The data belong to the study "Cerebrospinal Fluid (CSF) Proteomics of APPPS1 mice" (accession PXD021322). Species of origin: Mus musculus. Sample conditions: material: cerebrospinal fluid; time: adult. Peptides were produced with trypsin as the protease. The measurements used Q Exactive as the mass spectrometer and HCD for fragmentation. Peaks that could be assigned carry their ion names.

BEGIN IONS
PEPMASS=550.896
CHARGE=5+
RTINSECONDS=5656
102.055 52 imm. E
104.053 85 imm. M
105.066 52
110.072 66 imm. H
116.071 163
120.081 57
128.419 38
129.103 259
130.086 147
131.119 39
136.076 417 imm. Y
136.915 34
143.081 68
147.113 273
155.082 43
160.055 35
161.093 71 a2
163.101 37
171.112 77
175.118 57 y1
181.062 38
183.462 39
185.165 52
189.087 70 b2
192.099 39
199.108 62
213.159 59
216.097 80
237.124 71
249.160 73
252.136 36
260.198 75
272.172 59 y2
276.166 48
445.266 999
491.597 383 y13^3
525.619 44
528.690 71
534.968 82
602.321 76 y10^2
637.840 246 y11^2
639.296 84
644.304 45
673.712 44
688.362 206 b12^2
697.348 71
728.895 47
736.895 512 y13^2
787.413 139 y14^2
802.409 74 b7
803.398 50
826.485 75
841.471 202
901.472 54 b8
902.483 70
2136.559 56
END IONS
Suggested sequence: STSQRIEVLYTPTAMIRPEPAHPR
Estimated confidence: fairly high
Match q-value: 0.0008
Protein: Cell adhesion molecule 3 (Cadm3, Q99N28)
Position in protein: 220-243
Organism: Mus musculus
Neutral mass: 2749.444 Da
Order taken from the database: S1-T2, S3-E7, L9-Y10, M15-H22